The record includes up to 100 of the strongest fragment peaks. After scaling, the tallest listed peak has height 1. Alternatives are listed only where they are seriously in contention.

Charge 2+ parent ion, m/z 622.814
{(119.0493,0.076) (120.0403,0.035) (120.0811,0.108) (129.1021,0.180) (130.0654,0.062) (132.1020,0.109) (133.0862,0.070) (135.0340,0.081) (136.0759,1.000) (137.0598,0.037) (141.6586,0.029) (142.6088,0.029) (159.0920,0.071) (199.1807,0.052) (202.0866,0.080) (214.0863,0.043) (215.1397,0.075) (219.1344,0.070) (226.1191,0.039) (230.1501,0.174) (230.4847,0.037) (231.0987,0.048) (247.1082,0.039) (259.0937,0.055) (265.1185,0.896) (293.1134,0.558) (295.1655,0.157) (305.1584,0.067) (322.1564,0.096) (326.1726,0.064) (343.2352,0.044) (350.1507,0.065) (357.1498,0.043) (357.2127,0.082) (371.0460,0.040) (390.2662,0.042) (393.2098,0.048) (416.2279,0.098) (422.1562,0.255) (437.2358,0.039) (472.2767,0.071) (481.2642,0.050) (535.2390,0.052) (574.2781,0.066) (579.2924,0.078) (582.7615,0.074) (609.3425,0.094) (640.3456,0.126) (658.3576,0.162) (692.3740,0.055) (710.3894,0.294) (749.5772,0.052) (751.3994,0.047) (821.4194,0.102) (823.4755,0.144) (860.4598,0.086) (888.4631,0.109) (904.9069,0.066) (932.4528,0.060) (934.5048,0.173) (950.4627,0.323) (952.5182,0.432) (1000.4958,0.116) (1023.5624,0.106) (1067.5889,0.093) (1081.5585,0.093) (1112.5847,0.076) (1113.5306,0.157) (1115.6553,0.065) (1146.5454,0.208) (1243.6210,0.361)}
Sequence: YEEITKWYL
Confidence: 99%
Backbone bonds with an ion: 7 of 8
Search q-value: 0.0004
Organism: Homo sapiens
Measured neutral mass: 1243.613 Da
Order not fixed by the main ion series: K6-W7
Labelled peaks: Y immonium (136.0759); a2 (265.1185); b2 (293.1134); y7 (952.5182); b7 (950.4627); y5 (710.3894); b3 (422.1562); internal-TK (230.1501); y7-H2O (934.5048); y2 (295.1655); b8 (1113.5306); y6 (823.4755); y1 (132.1020); internal-TKW (416.2279); internal-WY-CO (322.1564); y4 (609.3425); y8 (1081.5585); internal-TKWY (579.2924); internal-IT (215.1397); W immonium (159.0920); internal-EITK (472.2767); internal-WY (350.1507); b7-H2O (932.4528); internal-EE (259.0937); y5-H2O (692.3740); b4 (535.2390); internal-EE-CO (231.0987); internal-ITK (343.2352)

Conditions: The specimen is from Homo sapiens. Recorded for this sample: material: primary tumor tissue (colon); clinical group: colorectal adenocarcinoma; extract: HLA class I peptides (W6/32 immunoprecipitation). No protease step here; the peptides were measured undigested. Instrument = Orbitrap Ascend.